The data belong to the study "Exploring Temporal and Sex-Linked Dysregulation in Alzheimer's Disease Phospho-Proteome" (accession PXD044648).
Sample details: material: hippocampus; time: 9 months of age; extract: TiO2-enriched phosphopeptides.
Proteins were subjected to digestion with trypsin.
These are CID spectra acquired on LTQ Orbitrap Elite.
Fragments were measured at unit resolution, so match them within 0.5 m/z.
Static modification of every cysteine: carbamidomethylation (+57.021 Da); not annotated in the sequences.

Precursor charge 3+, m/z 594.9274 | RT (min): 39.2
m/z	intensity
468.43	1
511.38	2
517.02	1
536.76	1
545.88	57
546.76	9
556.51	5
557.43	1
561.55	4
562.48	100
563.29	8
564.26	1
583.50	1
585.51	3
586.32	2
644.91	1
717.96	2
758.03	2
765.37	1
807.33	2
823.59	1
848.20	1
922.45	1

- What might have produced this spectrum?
  HIEDS[Phospho]GEKPNTFSNK, probability 95%

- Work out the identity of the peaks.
  561.55  y(10)++
585.51  b(10)-H2O++
562.48  prec-H3PO4+++

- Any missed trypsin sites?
  None present.

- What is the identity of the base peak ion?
  The identity of the m/z 562.48 peak is prec-H3PO4+++: the whole peptide after loss of phosphoric acid.

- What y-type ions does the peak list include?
  y10.

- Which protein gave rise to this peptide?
  Secretogranin-1 (Chgb, P16014), residues 186 to 200.